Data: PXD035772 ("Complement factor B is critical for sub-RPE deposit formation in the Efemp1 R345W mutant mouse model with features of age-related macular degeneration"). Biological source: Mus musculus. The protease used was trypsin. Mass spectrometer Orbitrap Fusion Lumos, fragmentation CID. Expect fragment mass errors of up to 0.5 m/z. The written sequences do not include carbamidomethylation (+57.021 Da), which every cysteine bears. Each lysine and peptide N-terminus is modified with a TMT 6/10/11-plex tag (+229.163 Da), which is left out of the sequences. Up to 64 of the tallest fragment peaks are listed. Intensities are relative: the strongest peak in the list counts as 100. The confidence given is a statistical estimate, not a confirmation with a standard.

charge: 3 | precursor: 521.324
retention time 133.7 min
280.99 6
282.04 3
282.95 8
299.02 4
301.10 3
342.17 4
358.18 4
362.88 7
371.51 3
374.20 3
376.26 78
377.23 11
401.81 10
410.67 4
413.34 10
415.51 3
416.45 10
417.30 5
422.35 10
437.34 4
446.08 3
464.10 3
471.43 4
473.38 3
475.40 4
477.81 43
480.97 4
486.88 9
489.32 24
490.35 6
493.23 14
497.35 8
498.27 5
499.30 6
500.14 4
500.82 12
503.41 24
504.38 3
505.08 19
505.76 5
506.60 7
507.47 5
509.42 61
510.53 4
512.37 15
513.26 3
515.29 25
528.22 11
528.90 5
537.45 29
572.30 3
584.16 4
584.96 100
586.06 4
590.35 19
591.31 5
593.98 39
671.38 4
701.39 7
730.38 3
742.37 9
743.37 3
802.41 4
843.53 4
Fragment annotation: 376.26 -> y(1), 377.23 -> y(1) iso1, 401.81 -> y(5)-H2O++, 413.34 -> b(7)-H2O++, 422.35 -> b(7)++, 477.81 -> b(8)-H2O++, 486.88 -> b(8)++, 489.32 -> y(2), 490.35 -> y(2) iso1, 515.29 -> precursor-H2O+++, 528.22 -> b(9)-H2O++, 537.45 -> b(9)++, 584.96 -> b(10)-H2O++, 590.35 -> y(3), 591.31 -> y(3) iso1, 593.98 -> b(10)++, 671.38 -> b(5), 742.37 -> b(6), 743.37 -> b(6) iso1, 843.53 -> b(7)
Rank 1: LAVASATETLK - 0.99
Modifications: only the fixed ones
Molecular formula: C64[13C]8H126N14[15N]2O21
Cleavages seen: 6 of 10
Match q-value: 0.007
Measured neutral mass: 1560.950 Da
Order taken from the database: L1-S5